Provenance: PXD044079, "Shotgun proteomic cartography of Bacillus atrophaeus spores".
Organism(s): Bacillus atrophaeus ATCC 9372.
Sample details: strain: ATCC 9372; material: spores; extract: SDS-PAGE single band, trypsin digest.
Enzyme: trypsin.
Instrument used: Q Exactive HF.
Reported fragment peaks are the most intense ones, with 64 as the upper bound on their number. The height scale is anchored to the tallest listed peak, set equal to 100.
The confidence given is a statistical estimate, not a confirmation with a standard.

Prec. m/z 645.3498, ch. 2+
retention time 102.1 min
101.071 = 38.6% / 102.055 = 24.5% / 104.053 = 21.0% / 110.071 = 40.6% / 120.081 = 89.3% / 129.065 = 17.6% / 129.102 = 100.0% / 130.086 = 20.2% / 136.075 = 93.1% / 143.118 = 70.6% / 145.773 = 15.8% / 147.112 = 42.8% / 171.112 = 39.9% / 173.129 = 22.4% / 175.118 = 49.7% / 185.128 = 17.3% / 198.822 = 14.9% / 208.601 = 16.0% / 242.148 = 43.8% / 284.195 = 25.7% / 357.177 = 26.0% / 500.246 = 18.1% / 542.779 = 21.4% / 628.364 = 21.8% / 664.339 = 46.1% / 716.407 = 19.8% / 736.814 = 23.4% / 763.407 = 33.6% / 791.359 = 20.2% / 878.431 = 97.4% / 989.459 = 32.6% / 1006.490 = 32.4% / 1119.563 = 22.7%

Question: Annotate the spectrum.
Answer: y1+ = 147.112; y5+ = 664.339; y6+ = 763.407; y7+ = 878.431; y8+ = 1006.490; b2+ = 171.112; b3+ = 284.195; y1-H2O+ = 129.102; y1-NH3+ = 130.086; y4-NH3+ = 500.246; y8-NH3+ = 989.459; a2+ = 143.118; int(LQ) = 242.148; int(LQD) = 357.177; imm(Q) = 101.071; imm(F) = 120.081

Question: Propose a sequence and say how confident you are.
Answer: GLLQDVFQQNK [good]

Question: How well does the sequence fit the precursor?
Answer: Taking 645.3461 as the calculated m/z, the error equals +5.8 ppm.